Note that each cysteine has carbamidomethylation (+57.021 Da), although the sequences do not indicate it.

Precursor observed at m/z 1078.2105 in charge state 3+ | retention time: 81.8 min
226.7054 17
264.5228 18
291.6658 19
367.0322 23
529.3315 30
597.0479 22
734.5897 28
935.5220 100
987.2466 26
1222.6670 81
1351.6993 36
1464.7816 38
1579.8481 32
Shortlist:
1. GGVDDEMTLSAYITMALLESSLPATHPVVSK - 0.60
Precursor neutral mass: 3231.610 Da
Interpreted peaks:
| m/z | ion |
|---|---|
| 529.3315 | y5 |
| 935.5220 | y9 |
| 1222.6670 | y12 |
| 1351.6993 | y13 |
| 1464.7816 | y14 |

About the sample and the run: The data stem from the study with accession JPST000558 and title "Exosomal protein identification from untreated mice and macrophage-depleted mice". The material is from Mus musculus. The study asks which proteins on plasma-derived exosomes may relate to exosome clearance, which is delayed in mice lacking macrophages. Exosomes from the plasma of macrophage-depleted mice and of untreated control mice were compared by proteomics, with three samples per group. Digested with trypsin. Note that the instrument was Q Exactive.